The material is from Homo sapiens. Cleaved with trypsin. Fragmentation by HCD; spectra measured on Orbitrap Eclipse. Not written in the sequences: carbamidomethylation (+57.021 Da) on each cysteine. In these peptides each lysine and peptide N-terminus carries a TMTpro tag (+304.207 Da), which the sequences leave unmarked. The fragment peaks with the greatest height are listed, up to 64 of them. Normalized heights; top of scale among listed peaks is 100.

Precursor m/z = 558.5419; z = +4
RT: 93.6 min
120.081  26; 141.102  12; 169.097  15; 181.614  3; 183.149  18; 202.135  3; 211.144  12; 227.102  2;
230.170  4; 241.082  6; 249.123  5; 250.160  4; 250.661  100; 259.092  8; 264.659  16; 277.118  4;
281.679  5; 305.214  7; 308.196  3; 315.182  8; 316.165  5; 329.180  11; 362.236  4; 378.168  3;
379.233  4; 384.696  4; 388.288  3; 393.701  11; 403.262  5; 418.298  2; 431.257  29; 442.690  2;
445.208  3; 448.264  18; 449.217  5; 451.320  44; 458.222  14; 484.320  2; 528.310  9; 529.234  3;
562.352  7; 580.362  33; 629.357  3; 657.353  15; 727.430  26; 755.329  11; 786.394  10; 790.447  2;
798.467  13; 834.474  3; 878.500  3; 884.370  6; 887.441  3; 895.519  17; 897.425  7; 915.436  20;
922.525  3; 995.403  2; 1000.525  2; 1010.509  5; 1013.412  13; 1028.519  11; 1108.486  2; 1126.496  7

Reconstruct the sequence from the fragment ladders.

A neutral mass of 2230.138 Da follows from the precursor at m/z 558.5419 with charge 4+.

y ions read from the C-terminal end; the starting point is water plus a proton (19.018):
y1 451.320: +432.302 = K(+304.21)
y2 580.362: +129.042 = E
y3 727.430: +147.068 = F
y4 798.467: +71.037 = A
y5 895.519: +97.052 = P
Step from the final y ion to the whole peptide (MH+): 1335.63 = unidentified residues

From a start of one proton (1.007), the b ions read from the N-terminal end:
b1 362.236: +361.229 = G with the terminal +304.21
b2 529.234: +166.998 = S(+79.97)
b4 755.329: +226.095 = a gap consistent with E + P
b5 884.370: +129.041 = E
b6 1013.412: +129.042 = E
b7 1126.496: +113.084 = L/I

Joining the ladders at b 1126.496 and y 895.519: 210.14 = a gap consistent with L/I + P

The steps fix GS[Phospho][226.095 Da]EEL[210.14 Da]PAFEK, where a mass stands for residues that they leave open. I and L are not distinguished.

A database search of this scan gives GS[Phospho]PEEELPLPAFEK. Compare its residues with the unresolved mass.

226.095 Da is PE, whose residues add up to 226.095.
210.14 Da is PL, whose residues add up to 210.137.
The peptide's calculated mass is 2230.142 Da.

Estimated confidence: 99%
Ion assignments: 120.081: immonium F, 141.102: int PA-CO, 169.097: int PA, 183.149: int LP-CO, 211.144: int LP, 227.102: int PE, 241.082: int EE-H2O, 249.123: int FE-CO, 259.092: int EE, 277.118: int FE, 281.679: y2-H2O 2+, 305.214: whole tag, 308.196: int PLP, 316.165: int PAF, 362.236: b1, 379.233: int PLPA, 431.257: b2-H3PO4, 445.208: int PAFE, 448.264: y5 2+, 451.320: y1, 528.310: b3-H3PO4, 529.234: b2, 562.352: y2-H2O, 580.362: y2, 657.353: b4-H3PO4, 727.430: y3, 755.329: b4, 786.394: b5-H3PO4, 798.467: y4, 878.500: y5-NH3, 884.370: b5, 895.519: y5, 915.436: b6-H3PO4, 995.403: b6-H2O, 1013.412: b6, 1028.519: b7-H3PO4, 1108.486: b7-H2O, 1126.496: b7